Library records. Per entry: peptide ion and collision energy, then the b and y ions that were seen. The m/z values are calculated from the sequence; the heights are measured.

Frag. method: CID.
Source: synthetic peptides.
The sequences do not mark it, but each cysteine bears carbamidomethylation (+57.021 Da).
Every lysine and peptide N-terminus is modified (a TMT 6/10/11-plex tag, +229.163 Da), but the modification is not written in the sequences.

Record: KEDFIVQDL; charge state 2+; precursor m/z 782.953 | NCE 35
> 375.187 0.020 (y3)
> 474.256 0.010 (y4)
> 546.329 0.220 (b5^2)
> 587.340 0.020 (y5)
> 595.863 0.310 (b6^2)
> 659.892 0.290 (b7^2)
> 716.471 0.060 (b2)
> 717.406 1.000 (b8^2)
> 734.408 0.040 (y6)
> 831.498 0.140 (b3)
> 978.566 0.030 (b4)
> 1091.650 0.080 (b5)
> 1190.719 0.100 (b6)

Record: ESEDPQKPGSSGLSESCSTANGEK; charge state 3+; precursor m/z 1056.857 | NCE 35
> 359.213 0.089 (b1)
> 374.214 0.025 (y5^2)
> 376.276 0.152 (y1)
> 446.245 0.038 (b2)
> 468.253 0.051 (y7^2)
> 505.318 0.051 (y2)
> 548.269 0.038 (y8^2)
> 562.340 0.544 (y3)
> 575.287 0.114 (b3)
> 591.785 0.013 (y9^2)
> 636.845 0.152 (b7^2)
> 676.383 0.063 (y4)
> 685.372 0.076 (b8^2)
> 690.314 1.000 (b4)
> 699.822 0.038 (y11^2)
> 713.883 0.089 (b9^2)
> 747.420 0.101 (y5)
> 756.364 0.063 (y12^2)
> 757.399 0.038 (b10^2)
> 784.875 0.152 (y13^2)
> 787.367 0.114 (b5)
> 800.915 0.038 (b11^2)
> 828.391 0.114 (y14^2)
> 829.425 0.114 (b12^2)
> 848.468 0.127 (y6)
> 871.907 0.051 (y15^2)
> 885.967 0.038 (b13^2)
> 900.418 0.076 (y16^2)
> 915.426 0.089 (b6)
> 929.483 0.177 (b14^2)
> 935.500 0.063 (y7)
> 948.944 0.089 (y17^2)
> 994.005 0.557 (b15^2)
> 1037.521 0.051 (b16^2)
> 1095.530 0.038 (y8)
> 1117.536 0.076 (b17^2)
> 1127.573 0.101 (y18^2)
> 1161.052 0.076 (b18^2)
> 1182.562 0.076 (y9)
> 1191.602 0.013 (y19^2)
> 1211.576 0.101 (b19^2)
> 1240.129 0.342 (y20^2)
> 1247.094 0.101 (b20^2)
> 1272.684 0.114 (b7)
> 1297.642 0.051 (y21^2)
> 1304.116 0.165 (b21^2)
> 1311.605 0.038 (y10)
> 1332.627 0.051 (b22^2)
> 1362.163 0.013 (y22^2)
> 1369.736 0.025 (b8)
> 1397.148 0.076 (b23^2)
> 1398.637 0.063 (y11)
> 1405.679 0.025 (y23^2)
> 1426.758 0.025 (b9)
> 1511.721 0.025 (y12)
> 1568.742 0.025 (y13)
> 1600.822 0.025 (b11)
> 1657.843 0.025 (b12)
> 1896.881 0.025 (y17)

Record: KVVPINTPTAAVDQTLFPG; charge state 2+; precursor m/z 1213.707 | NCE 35
> 587.428 0.040 (b1)
> 686.497 0.050 (b2)
> 704.950 0.020 (b9^2)
> 740.469 0.030 (b10^2)
> 775.987 0.130 (b11^2)
> 785.565 0.200 (b3)
> 825.521 0.080 (b12^2)
> 883.035 0.200 (b13^2)
> 947.483 0.100 (y9)
> 995.702 0.040 (b5)
> 997.588 0.140 (b15^2)
> 1054.130 0.420 (b16^2)
> 1109.745 0.070 (b6)
> 1119.568 0.070 (y11)
> 1127.664 1.000 (b17^2)
> 1408.893 0.020 (b9)
> 1479.930 0.040 (b10)
> 1550.967 0.030 (b11)
> 1641.848 0.020 (y16)
> 1650.035 0.040 (b12)
> 1765.062 0.020 (b13)

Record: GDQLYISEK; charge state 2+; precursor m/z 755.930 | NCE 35
> 287.192 0.070 (b1)
> 376.276 0.460 (y1)
> 402.219 1.000 (b2)
> 505.318 0.190 (y2)
> 530.277 0.390 (b3)
> 592.350 0.870 (y3)
> 643.361 0.500 (b4)
> 705.434 0.580 (y4)
> 806.425 0.690 (b5)
> 868.498 0.700 (y5)
> 919.509 0.650 (b6)
> 981.582 0.270 (y6)
> 1006.541 0.180 (b7)
> 1109.640 0.890 (y7)
> 1135.583 0.370 (b8)
> 1224.667 0.080 (y8)

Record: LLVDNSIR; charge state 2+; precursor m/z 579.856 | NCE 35
> 175.119 0.080 (y1)
> 245.143 0.020 (y4^2)
> 288.203 0.020 (y2)
> 343.254 0.360 (b1)
> 375.235 0.020 (y3)
> 456.338 0.280 (b2)
> 489.278 1.000 (y4)
> 555.407 0.130 (b3)
> 604.305 0.050 (y5)
> 670.434 0.900 (b4)
> 703.373 0.130 (y6)
> 784.477 0.060 (b5)
> 816.457 0.330 (y7)
> 871.509 0.130 (b6)
> 984.593 0.110 (b7)

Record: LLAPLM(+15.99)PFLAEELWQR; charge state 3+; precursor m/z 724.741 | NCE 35
> 245.132 0.037 (y3^2)
> 303.178 0.195 (y2)
> 343.254 0.024 (b1)
> 456.338 0.098 (b2)
> 489.257 0.976 (y3)
> 527.375 0.561 (b3)
> 596.311 0.012 (y9^2)
> 602.341 0.244 (y4)
> 624.428 0.024 (b4)
> 644.838 0.976 (y10^2)
> 731.383 0.122 (y5)
> 737.512 0.220 (b5)
> 823.424 0.049 (y13^2)
> 860.426 0.256 (y6)
> 884.548 1.000 (b6)
> 915.485 0.049 (y15^2)
> 931.463 0.342 (y7)
> 981.600 0.012 (b7)
> 1044.547 0.183 (y8)
> 1128.669 0.061 (b8)
> 1241.753 0.085 (b9)
> 1288.668 0.281 (y10)
> 1312.790 0.037 (b10)

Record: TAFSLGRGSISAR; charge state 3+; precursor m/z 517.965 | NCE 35
> 175.119 0.289 (y1)
> 246.156 0.044 (y2)
> 295.666 0.022 (y6^2)
> 331.218 0.111 (b1)
> 333.188 0.178 (y3)
> 373.717 0.133 (y7^2)
> 402.255 0.244 (b2)
> 446.272 0.178 (y4)
> 458.770 0.089 (y9^2)
> 481.785 0.489 (b7^2)
> 502.286 0.400 (y10^2)
> 510.295 0.111 (b8^2)
> 533.304 0.156 (y5)
> 549.323 0.289 (b3)
> 553.811 0.267 (b9^2)
> 575.820 0.200 (y11^2)
> 590.326 1.000 (y6)
> 610.353 0.533 (b10^2)
> 611.339 0.467 (y12^2)
> 636.355 0.689 (b4)
> 653.869 0.956 (b11^2)
> 689.388 0.956 (b12^2)
> 749.440 0.222 (b5)
> 806.461 0.133 (b6)

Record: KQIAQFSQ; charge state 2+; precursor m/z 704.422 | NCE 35
> 234.108 0.040 (y2)
> 381.177 0.040 (y3)
> 450.308 0.360 (b4^2)
> 509.235 0.020 (y4)
> 514.337 1.000 (b5^2)
> 580.273 0.030 (y5)
> 587.428 0.880 (b1)
> 631.387 0.760 (b7^2)
> 715.487 0.120 (b2)
> 821.415 0.020 (y7)
> 828.571 0.200 (b3)
> 899.608 0.260 (b4)
> 1027.666 0.220 (b5)
> 1174.735 0.070 (b6)
> 1261.767 0.050 (b7)

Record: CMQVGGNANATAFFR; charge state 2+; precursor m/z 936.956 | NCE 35
> 322.187 0.030 (y2)
> 390.201 0.300 (b1)
> 469.256 0.060 (y3)
> 521.241 0.220 (b2)
> 534.765 0.020 (y10^2)
> 540.293 0.080 (y4)
> 612.810 0.010 (y12^2)
> 641.341 0.120 (y5)
> 649.300 0.940 (b3)
> 676.839 0.070 (y13^2)
> 712.378 0.080 (y6)
> 748.368 0.530 (b4)
> 805.390 0.250 (b5)
> 826.421 0.130 (y7)
> 862.411 0.230 (b6)
> 897.458 0.180 (y8)
> 976.454 0.180 (b7)
> 1011.501 0.060 (y9)
> 1047.491 0.160 (b8)
> 1068.522 0.250 (y10)
> 1125.544 1.000 (y11)
> 1161.534 0.190 (b9)
> 1224.612 0.490 (y12)
> 1232.571 0.160 (b10)
> 1333.619 0.140 (b11)
> 1352.671 0.250 (y13)
> 1404.656 0.110 (b12)
> 1483.711 0.320 (y14)
> 1551.725 0.090 (b13)
> 1698.793 0.100 (b14)

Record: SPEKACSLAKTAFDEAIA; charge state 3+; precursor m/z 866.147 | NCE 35
> 566.315 0.016 (b6^2)
> 609.831 0.031 (b7^2)
> 666.373 0.047 (b8^2)
> 701.892 0.031 (b9^2)
> 837.399 1.000 (y8)
> 880.521 0.047 (b10^2)
> 966.563 0.031 (b12^2)
> 1027.571 0.016 (y15^2)
> 1040.097 0.047 (b13^2)
> 1097.611 0.031 (b14^2)
> 1140.619 0.062 (y17^2)
> 1162.132 0.047 (b15^2)
> 1197.651 0.094 (b16^2)

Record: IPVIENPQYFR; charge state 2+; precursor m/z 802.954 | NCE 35
> 343.254 0.290 (b1)
> 539.375 0.030 (b3)
> 631.830 0.050 (y10^2)
> 652.460 0.030 (b4)
> 710.362 0.040 (y5)
> 781.502 0.080 (b5)
> 824.405 0.080 (y6)
> 895.545 0.040 (b6)
> 953.448 0.040 (y7)
> 1066.532 0.040 (y8)
> 1120.656 0.010 (b8)
> 1165.600 0.010 (y9)
> 1262.653 1.000 (y10)
> 1283.720 0.010 (b9)
> 1430.788 0.020 (b10)

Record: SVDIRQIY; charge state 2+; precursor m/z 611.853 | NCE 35
> 317.202 0.020 (b1)
> 400.745 0.040 (b5^2)
> 416.271 0.020 (b2)
> 464.774 0.110 (b6^2)
> 521.316 0.160 (b7^2)
> 531.298 1.000 (b3)
> 579.325 0.030 (y4)
> 644.382 0.030 (b4)
> 692.409 0.970 (y5)
> 800.483 0.020 (b5)
> 807.436 0.020 (y6)
> 906.504 0.020 (y7)

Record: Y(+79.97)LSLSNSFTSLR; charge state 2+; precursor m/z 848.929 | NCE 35
> 288.203 0.080 (y2)
> 375.235 0.200 (y3)
> 456.233 0.020 (y8^2)
> 473.200 0.680 (b1)
> 476.283 0.310 (y4)
> 556.291 0.010 (y10^2)
> 586.284 0.470 (b2)
> 612.833 0.020 (y11^2)
> 623.351 0.360 (y5)
> 673.316 0.180 (b3)
> 710.383 0.450 (y6)
> 786.400 0.670 (b4)
> 824.426 0.630 (y7)
> 873.432 0.130 (b5)
> 911.458 1.000 (y8)
> 987.475 0.510 (b6)
> 1024.542 0.470 (y9)
> 1074.507 0.110 (b7)
> 1111.574 0.840 (y10)
> 1221.575 0.060 (b8)
> 1224.658 0.790 (y11)
> 1322.623 0.060 (b9)
> 1522.739 0.240 (b11)